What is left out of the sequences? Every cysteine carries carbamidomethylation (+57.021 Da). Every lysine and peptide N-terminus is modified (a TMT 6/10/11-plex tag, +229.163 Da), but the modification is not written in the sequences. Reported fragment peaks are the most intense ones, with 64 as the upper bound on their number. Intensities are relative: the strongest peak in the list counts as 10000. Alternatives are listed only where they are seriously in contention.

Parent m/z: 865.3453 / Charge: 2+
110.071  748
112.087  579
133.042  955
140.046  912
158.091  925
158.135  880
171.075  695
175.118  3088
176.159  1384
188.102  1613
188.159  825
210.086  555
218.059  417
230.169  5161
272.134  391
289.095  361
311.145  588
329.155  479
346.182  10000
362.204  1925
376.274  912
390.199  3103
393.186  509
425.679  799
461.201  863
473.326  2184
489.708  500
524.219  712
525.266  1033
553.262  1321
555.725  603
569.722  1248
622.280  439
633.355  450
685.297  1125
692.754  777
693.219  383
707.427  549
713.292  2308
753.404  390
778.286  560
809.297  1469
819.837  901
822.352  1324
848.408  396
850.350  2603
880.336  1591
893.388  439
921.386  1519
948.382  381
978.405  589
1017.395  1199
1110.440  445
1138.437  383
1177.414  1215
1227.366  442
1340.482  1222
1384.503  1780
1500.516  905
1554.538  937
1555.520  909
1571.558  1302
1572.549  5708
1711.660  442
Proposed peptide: CYCHAGCMDGNR
Match confidence: 99%
Also possible: n/a
Modified residues: only the fixed ones | Formula: C64[13C]4H105N22[15N]O22S4 | Precursor error: -1.8 ppm | Share of listed intensity explained: 65% | Backbone bonds with an ion: 9 of 11 | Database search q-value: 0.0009 | From protein: Uncharacterized protein (NEMVEDRAFT_v1g210881, A7SE62) | Protein's organism: Nematostella vectensis
Fragment matches:
110.071  748 [immonium H]
112.087  579 [immonium R-NH3]
133.042  955 [immonium C(cam)]
140.046  912 [none]
158.091  925 [y1-NH3]
158.135  880 [none]
171.075  695 [none]
175.118  3088 [y1]
176.159  1384 [none]
188.102  1613 [none]
188.159  825 [none]
210.086  555 [none]
218.059  417 [int GC]
230.169  5161 [tag ion]
272.134  391 [y2-NH3]
289.095  361 [int AGC]
311.145  588 [none]
329.155  479 [y3-NH3]
346.182  10000 [y3]
362.204  1925 [a1]
376.274  912 [none]
390.199  3103 [b1]
393.186  509 [none]
425.679  799 [none]
461.201  863 [none]
473.326  2184 [none]
489.708  500 [b6^2]
524.219  712 [none]
525.266  1033 [a2]
553.262  1321 [b2]
555.725  603 [none]
569.722  1248 [b7^2]
622.280  439 [none]
633.355  450 [none]
685.297  1125 [a3]
692.754  777 [b9^2]
693.219  383 [none]
707.427  549 [none]
713.292  2308 [b3]
753.404  390 [none]
778.286  560 [b11^2]
809.297  1469 [y7]
819.837  901 [none]
822.352  1324 [a4]
848.408  396 [none]
850.350  2603 [b4]
880.336  1591 [y8]
893.388  439 [a5]
921.386  1519 [b5]
948.382  381 [none]
978.405  589 [b6]
1017.395  1199 [y9]
1110.440  445 [a7]
1138.437  383 [b7]
1177.414  1215 [y10]
1227.366  442 [none]
1340.482  1222 [y11]
1384.503  1780 [b9]
1500.516  905 [none]
1554.538  937 [none]
1555.520  909 [none]
1571.558  1302 [none]
1572.549  5708 [none]
1711.660  442 [none]

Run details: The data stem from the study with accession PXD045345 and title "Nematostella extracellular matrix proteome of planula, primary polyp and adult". This one is from Nematostella vectensis. The study defines the extracellular matrix proteome (matrisome) of the sea anemone Nematostella vectensis and how it changes across life stages. Decellularized mesoglea from planula larvae (3 dpf), primary polyps (10 dpf) and adults was analysed in biological triplicates by TMT9plex quantitative proteomics with high pH fractionation. Sample conditions: material: decellularized mesoglea (extracellular matrix). Protease: trypsin. Instrument = Q Exactive.